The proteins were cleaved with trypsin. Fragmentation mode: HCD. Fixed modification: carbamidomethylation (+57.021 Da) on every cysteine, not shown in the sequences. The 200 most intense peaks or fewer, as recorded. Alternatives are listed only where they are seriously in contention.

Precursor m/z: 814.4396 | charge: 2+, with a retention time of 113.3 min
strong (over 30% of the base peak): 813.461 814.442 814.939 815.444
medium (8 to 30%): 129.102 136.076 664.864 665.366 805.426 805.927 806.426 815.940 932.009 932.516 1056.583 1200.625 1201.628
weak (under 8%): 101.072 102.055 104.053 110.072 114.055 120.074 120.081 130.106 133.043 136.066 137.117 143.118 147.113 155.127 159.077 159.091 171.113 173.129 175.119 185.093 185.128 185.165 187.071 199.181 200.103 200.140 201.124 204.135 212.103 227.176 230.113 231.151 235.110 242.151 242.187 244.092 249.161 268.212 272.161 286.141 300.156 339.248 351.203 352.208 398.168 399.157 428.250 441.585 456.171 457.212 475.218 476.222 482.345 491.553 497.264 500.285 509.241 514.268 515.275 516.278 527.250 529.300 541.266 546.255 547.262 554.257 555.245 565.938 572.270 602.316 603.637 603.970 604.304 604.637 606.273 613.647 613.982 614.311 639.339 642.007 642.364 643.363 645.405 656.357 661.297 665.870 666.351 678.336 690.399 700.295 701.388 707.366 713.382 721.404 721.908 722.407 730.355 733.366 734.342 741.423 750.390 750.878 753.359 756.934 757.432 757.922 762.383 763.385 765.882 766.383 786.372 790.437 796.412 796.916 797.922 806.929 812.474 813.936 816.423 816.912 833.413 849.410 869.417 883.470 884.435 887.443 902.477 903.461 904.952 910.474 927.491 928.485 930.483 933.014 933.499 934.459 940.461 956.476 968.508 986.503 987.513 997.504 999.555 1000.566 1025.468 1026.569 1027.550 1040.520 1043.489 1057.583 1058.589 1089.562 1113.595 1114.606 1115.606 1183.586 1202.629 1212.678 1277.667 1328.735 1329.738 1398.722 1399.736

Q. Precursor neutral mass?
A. With 1.00728 as the proton mass, (m/z − 1.00728) × 2 = 1626.865 Da.

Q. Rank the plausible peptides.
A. DALKSSVDAVKYFGK (prob. 0.99)

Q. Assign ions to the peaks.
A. immonium F 120.081, y1-H2O 129.102, y1-H2O isotope 130.106, immonium Y 136.076, internal-AV-CO 143.118, y1 147.113, a2 159.077, internal-AV 171.113, internal-AL 185.128, b2 187.071, y2 204.135, internal-LK 242.187, a3 272.161, internal-VDA 286.141, b3 300.156, y3 351.203, y3 isotope 352.208, b4 428.250, b5-H2O 497.264, y4 514.268, b6 602.316, b12 2+ 639.339, y5 642.364, y5 isotope 643.363, y12-NH3 2+ 656.357, y12 2+ 664.864, y12 2+ isotope 665.366, y12 2+ 2nd isotope 665.870, b7 701.388, y13 2+ 721.404, y13 2+ isotope 721.908, y13 2+ 2nd isotope 722.407, y6 741.423, y14 2+ 756.934, y14 2+ isotope 757.432, precursor-H2O 2+ 805.426, precursor-H2O 2+ isotope 805.927, precursor-H2O 2+ 2nd isotope 806.426, precursor-H2O 2+ 3rd isotope 806.929, y7 812.474, precursor 2+ 814.442, precursor 2+ isotope 814.939, precursor 2+ 2nd isotope 815.444, precursor 2+ 3rd isotope 815.940, b8 816.423, b9 887.443, y8-NH3 910.474, y8 927.491, b10-H2O 968.508, b10 986.503, b10 isotope 987.513, y9 1026.569, y10 1113.595, y10 isotope 1114.606, y10 2nd isotope 1115.606, y11-NH3 1183.586, y11 1200.625, y11 isotope 1201.628, y11 2nd isotope 1202.629, b12 1277.667, y12 1328.735, y12 isotope 1329.738

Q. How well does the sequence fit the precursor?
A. Error +1.8 ppm vs. calculated m/z 814.4381.

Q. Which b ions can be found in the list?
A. b2, b3, b4, b6, b7, b8, b9, b10 and b12.